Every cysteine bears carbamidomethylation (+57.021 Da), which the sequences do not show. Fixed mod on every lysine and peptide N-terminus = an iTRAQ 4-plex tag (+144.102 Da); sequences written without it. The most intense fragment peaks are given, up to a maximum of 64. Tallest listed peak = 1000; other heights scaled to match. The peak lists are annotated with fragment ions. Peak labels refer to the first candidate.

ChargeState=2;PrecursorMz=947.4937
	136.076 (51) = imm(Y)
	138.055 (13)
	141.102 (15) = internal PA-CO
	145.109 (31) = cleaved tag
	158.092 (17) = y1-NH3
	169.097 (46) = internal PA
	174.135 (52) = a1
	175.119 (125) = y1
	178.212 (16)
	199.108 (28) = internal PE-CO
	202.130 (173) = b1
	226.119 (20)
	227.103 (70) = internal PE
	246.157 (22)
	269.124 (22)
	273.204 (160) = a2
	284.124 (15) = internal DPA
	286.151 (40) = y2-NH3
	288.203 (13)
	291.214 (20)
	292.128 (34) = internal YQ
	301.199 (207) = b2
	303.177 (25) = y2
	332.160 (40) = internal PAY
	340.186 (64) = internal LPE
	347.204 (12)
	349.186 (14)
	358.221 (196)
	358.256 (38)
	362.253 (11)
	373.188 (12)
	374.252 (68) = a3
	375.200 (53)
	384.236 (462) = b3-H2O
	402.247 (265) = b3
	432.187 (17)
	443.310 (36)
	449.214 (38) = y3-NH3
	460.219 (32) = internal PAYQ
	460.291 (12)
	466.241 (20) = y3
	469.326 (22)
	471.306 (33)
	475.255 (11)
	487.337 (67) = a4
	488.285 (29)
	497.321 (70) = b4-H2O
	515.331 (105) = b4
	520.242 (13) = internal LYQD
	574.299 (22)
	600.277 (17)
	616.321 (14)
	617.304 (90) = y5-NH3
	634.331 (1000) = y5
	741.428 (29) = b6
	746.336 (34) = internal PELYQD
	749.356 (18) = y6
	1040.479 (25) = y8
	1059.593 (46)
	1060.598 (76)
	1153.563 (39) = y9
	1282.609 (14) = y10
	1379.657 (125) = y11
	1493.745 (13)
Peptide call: GVTLPELYQDPAYQR, high
PTMs: only the fixed ones | Formula: C83[13C]3H132N21[15N]O26 | Theoretical neutral mass: 1892.9754 Da | Observed mass: 1892.973 Da | Order taken from the database: Y8-Q9, P11-A12

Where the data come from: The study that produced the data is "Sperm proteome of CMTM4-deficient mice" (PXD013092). Sample origin: Mus musculus. Sample details: material: sperm; itraq mix: Cmtm4 knockout and wild type. Digestion enzyme: trypsin. Mass spectrometer used: Q Exactive.